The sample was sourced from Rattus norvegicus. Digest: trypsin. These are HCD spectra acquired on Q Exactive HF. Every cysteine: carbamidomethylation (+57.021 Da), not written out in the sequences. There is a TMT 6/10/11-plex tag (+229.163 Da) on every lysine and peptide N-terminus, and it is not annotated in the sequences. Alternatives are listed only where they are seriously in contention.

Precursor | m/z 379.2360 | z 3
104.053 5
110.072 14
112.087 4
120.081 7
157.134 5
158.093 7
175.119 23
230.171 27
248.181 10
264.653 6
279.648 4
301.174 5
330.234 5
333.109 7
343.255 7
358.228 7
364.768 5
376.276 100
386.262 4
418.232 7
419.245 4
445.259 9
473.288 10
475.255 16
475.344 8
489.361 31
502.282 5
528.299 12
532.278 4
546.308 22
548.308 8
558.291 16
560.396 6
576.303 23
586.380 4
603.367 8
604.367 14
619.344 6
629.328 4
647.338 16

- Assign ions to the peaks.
  y1 +K = 376.276, y2 +L = 489.361, y3 +A = 560.396, b2 +GM = 418.232, b3 +G = 475.255, b4 +T = 576.303, b5 +A = 647.338, b4-H2O = 558.291, b5-H2O = 629.328, a4 = 548.308, a5 = 619.344, immonium M = 104.053, cleaved tag = 230.171

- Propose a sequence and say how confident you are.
  1. GMGTALK | 98%

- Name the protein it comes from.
  Prohibitin-2 (Phb2, Q5XIH7), residues 18 to 24.